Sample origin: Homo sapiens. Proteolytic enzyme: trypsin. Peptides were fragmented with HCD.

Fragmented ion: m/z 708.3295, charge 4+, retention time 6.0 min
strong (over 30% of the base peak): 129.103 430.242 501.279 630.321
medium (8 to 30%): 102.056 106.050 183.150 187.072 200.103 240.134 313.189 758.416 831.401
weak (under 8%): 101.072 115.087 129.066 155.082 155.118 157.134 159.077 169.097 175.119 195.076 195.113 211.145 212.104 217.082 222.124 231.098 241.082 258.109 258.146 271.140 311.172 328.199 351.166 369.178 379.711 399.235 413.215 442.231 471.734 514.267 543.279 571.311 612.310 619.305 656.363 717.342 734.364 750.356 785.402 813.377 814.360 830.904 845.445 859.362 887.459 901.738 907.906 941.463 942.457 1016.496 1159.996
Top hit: KGAAAIEAEDREEEEGEEEKEAPTGR - highly likely
Modifications: none
Calculated mass: 2829.2901 Da
Precursor error: -0.4 ppm
Matched intensity: 43%
Cleavages seen: 11 of 25
Species: Homo sapiens
Measured neutral mass: 2829.289 Da
Labelled peaks: 102.056 imm. E; 169.097 b2-NH3; 175.119 y1; 200.103 internal GAA; 240.134 b3-NH3; 271.140 internal GAAA; 311.172 b4-NH3; 328.199 b4; 379.711 y7^2; 399.235 b5; 413.215 y4-NH3; 430.242 y4; 501.279 y5; 612.310 y6-H2O; 630.321 y6; 750.356 b14^2; 758.416 y7; 887.459 y8; 907.906 b17^2; 1016.496 y9; 1159.996 y20^2